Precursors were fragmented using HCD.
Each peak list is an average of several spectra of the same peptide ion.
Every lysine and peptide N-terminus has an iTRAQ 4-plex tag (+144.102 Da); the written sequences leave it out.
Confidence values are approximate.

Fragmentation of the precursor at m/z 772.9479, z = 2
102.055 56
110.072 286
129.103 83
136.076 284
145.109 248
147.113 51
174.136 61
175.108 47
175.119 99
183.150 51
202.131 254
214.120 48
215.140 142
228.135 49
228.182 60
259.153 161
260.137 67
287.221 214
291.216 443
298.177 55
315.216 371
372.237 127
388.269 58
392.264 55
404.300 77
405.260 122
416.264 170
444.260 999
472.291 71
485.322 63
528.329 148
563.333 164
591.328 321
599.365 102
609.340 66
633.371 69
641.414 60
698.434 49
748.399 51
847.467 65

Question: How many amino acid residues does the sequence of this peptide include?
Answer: A total of 11 residues.

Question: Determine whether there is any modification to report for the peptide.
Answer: The answer is no.

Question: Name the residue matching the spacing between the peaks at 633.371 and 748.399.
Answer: The peaks are 115.028 apart, matching aspartate (D) with residue mass 115.027.

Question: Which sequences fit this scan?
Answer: NILNVVDEVNK (firm, 99%)

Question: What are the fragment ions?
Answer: 291.216 y1, 145.109 tag ion, 259.153 b1, 372.237 b2, 405.260 y2, 599.365 b4, 633.371 y4, 847.467 y6, 485.322 b3, 102.055 imm(E), 748.399 y5, 698.434 b5

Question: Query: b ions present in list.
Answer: b1, b2, b3, b4 and b5.